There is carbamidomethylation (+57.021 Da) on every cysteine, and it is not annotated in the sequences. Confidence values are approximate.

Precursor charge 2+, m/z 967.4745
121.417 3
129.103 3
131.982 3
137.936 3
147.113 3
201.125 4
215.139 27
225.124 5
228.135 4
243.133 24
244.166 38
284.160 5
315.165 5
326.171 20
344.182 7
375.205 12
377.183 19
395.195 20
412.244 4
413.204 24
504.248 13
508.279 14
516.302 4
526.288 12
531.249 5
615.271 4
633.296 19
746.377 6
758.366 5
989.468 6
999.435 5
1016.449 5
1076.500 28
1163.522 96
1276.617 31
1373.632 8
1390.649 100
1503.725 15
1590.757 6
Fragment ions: 147.113 y1 +K, 244.166 y2 +P, 375.205 y3 +M, 504.248 y4 +E, 633.296 y5 +E, 746.377 y6 +I, 989.468 y8 +NE, 1076.500 y9 +S, 1163.522 y10 +S, 1276.617 y11 +L, 1390.649 y12 +N, 1503.725 y13 +I, 1590.757 y14 +S, 243.133 b2 +EL, 344.182 b3 +T, 129.103 y1-H2O, 615.271 y5-H2O, 1373.632 y12-NH3, 225.124 b2-H2O, 326.171 b3-H2O, 413.204 b4-H2O, 526.288 b5-H2O, 215.139 a2, 201.125 int SI, 228.135 int IN, 315.165 int SIN
Ranking:
1. ELTSINLSSNEIEEMPK - confident
Mods: none | Formula: C81H136N20O32S | Theoretical neutral mass: 1932.9350 Da | Error: -0.3 ppm | Bond coverage: 14 of 16 | Species: Trichoplusia ni | Precursor neutral mass: 1932.934 Da | Order not fixed by the main ion series: E1-L2, N10-E11

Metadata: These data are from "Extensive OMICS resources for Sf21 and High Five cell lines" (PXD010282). Organisms in this study: Spodoptera frugiperda and Trichoplusia ni. Conditions of this sample: strain: High Five; material: cells; extract: tryptic peptides, high pH reversed-phase prefractionated; method: MaxQuant Andromeda peak list, HCD FTMS. The peptides result from digestion with trypsin. The software merged each recognised isotope cluster into one peak at charge 1.